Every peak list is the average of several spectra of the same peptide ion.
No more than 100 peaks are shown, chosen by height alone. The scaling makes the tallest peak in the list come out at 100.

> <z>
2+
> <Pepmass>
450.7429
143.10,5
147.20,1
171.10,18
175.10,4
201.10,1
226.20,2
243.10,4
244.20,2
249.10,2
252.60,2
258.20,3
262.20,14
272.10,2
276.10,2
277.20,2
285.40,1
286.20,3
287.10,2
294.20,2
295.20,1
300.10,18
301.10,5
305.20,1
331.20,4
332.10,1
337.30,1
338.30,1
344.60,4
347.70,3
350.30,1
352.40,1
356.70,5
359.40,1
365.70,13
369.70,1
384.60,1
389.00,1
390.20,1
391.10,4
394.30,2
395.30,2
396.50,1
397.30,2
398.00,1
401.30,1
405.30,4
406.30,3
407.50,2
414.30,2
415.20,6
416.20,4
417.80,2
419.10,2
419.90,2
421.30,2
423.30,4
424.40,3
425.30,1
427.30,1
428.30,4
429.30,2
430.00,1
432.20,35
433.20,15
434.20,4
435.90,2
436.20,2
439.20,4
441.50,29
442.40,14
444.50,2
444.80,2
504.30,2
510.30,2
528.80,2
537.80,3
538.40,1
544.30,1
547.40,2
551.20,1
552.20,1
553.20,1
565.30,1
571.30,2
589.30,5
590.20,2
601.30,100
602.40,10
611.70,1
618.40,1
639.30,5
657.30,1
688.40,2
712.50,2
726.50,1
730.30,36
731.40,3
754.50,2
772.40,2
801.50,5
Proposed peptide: VAEPLESR - firm
Modified residues: none
Elemental formula: C38H65N11O14
Monoisotopic mass: 899.4712 Da
Matched intensity: 54%
Bonds covered: 7 of 7
Protein match: Dolichyl-diphosphooligosaccharide--protein glycosyltransferase subunit wbp1 (wbp1, O59866)
Organism: Schizosaccharomyces pombe
Order taken from the database: none
Identified fragments: 175.10 is y1; 262.20 is y2; 391.10 is y3; 504.30 is y4; 601.30 is y5; 730.30 is y6; 365.70 is y6(2+); 801.50 is y7; 171.10 is b2; 300.10 is b3; 510.30 is b5; 639.30 is b6; 143.10 is a2; 441.50 is precursor-18(2+); 602.40 is y5+i; 731.40 is y6+i

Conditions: Material from Schizosaccharomyces pombe was analysed. Fragmented by CID. MS2 resolution: low (0.5 m/z tolerance).